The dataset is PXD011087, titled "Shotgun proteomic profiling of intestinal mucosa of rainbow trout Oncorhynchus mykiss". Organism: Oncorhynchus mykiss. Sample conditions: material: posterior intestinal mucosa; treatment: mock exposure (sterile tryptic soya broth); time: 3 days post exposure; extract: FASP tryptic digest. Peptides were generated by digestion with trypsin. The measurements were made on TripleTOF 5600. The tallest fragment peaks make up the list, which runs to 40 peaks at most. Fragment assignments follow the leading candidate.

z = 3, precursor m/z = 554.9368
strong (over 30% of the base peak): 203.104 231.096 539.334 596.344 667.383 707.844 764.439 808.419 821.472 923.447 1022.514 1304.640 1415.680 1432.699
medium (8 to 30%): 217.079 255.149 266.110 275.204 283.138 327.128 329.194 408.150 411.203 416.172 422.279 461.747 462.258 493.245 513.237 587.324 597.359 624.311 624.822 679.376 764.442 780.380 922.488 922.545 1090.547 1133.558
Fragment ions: 1415.680 (y12-NH3), 1432.699 (y12), 1304.640 (y11), 203.104 (a2), 923.447 (y7), 231.096 (b2), 707.844 (y12-H2O^2), 1022.514 (y8), 808.419 (y6), 624.311 (y10^2), 283.138 (internal-QGP), 416.172 (b4), 422.279 (y3), 679.376 (y5), 275.204 (y2), 1133.558 (y9-NH3), 513.237 (b5)
Top candidate: TEQGPQVDEEQFKK - 99%
Modifications: none
Molecular formula: C71H111N19O27
Calculated monoisotopic mass: 1661.7897 Da
Precursor error: -0.7 ppm
Intensity explained: 57%
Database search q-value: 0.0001
Neutral mass: 1661.789 Da